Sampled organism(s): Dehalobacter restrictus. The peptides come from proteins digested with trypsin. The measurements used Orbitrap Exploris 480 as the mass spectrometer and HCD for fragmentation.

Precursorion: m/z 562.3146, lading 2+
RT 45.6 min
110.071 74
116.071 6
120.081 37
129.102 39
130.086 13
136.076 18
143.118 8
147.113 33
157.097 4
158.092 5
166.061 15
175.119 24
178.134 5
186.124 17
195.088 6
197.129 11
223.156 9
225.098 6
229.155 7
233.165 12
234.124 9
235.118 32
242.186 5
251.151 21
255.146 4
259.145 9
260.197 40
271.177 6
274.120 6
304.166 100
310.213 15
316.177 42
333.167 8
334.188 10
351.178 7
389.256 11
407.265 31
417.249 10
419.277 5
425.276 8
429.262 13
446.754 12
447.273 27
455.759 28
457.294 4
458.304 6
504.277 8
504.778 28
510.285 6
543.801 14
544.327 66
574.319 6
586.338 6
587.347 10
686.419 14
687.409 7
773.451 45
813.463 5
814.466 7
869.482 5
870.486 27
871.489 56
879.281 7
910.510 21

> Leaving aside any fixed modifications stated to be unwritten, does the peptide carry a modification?
No.

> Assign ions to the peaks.
- 175.12: y1 +R
- 458.30: y4 +IIG
- 587.35: y5 +E
- 686.42: y6 +V
- 773.45: y7 +S
- 910.51: y8 +H
- 455.76: y8++
- 351.18: b3 +NVH
- 158.09: y1-NH3
- 333.17: b3-H2O
- 186.12: a2
- 110.07: H immonium

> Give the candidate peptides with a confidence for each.
NVHSVEIIGR, 99%